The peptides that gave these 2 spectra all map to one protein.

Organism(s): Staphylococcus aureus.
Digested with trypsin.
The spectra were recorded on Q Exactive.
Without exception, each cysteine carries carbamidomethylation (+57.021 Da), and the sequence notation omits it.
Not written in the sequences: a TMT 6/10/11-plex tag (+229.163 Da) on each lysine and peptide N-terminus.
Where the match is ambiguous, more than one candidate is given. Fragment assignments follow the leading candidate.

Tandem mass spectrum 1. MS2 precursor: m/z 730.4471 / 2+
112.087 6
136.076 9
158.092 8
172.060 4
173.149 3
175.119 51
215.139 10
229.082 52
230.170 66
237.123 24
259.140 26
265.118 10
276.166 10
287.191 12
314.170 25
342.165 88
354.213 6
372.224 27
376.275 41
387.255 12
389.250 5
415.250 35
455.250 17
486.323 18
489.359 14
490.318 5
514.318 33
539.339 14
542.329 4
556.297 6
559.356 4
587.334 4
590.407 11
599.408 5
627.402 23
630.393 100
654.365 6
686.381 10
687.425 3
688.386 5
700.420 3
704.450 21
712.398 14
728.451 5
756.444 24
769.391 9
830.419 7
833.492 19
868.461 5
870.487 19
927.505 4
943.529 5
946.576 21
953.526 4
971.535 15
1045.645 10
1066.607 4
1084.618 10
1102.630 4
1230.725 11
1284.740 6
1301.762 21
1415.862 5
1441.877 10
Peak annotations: 376.275 [y1+ +K] | 489.359 [y2+ +L] | 590.407 [y3+ +T] | 704.450 [y4+ +N] | 833.492 [y5+ +E] | 946.576 [y6+ +L] | 1045.645 [y7+ +V] | 287.191 [b1+ +G] | 415.250 [b2+ +Q] | 514.318 [b3+ +V] | 627.402 [b4+ +L] | 756.444 [b5+ +E] | 870.487 [b6+ +N] | 971.535 [b7+ +T] | 1084.618 [b8+ +L] | 687.425 [y4-NH3+] | 953.526 [b7-H2O+] | 1066.607 [b8-H2O+] | 387.255 [a2+] | 486.323 [a3+] | 599.408 [a4+] | 728.451 [a5+] | 230.170 [tag ion]
Rank 1: GQVLENTLK
How sure: 99%
Other possibilities: none close

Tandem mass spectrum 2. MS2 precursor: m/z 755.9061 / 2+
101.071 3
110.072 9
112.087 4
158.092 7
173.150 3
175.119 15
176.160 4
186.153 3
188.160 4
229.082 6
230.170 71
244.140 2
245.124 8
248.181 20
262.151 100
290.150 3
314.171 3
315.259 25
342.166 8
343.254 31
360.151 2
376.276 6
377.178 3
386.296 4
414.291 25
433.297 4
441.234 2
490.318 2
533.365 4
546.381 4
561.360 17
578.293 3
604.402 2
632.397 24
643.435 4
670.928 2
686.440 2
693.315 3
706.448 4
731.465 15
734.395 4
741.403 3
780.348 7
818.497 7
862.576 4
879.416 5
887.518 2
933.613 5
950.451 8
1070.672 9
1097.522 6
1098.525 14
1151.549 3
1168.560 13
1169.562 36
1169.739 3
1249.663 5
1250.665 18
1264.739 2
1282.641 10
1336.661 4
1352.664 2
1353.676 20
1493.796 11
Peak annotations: 175.119 [y1+ +R] | 262.151 [y2+ +S] | 377.178 [y3+ +D] | 693.315 [y6+ +SQT] | 780.348 [y7+ +S] | 879.416 [y8+ +V] | 950.451 [y9+ +A] | 1097.522 [y10+ +F] | 1168.560 [y11+ +A] | 343.254 [b1+ +I] | 414.291 [b2+ +A] | 561.360 [b3+ +F] | 632.397 [b4+ +A] | 731.465 [b5+ +V] | 818.497 [b6+ +S] | 1249.663 [b10+] | 158.092 [y1-NH3+] | 244.140 [y2-H2O+] | 245.124 [y2-NH3+] | 360.151 [y3-NH3+] | 887.518 [b7-H2O+] | 315.259 [a1+] | 386.296 [a2+] | 533.365 [a3+] | 604.402 [a4+] | 290.150 [AFA internal] | 101.071 [imm Q] | 112.087 [imm R-NH3] | 230.170 [tag ion]
Rank 1: IAFAVSSQTDSR
How sure: 99%
Other possibilities: none close

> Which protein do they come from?
DNA translocase FtsK (ftsK, P64164).

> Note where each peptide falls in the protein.
GQVLENTLK (346-354), IAFAVSSQTDSR (638-649).

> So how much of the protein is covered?
Of the 788 residues in the protein, the peptides cover 21, or 3%.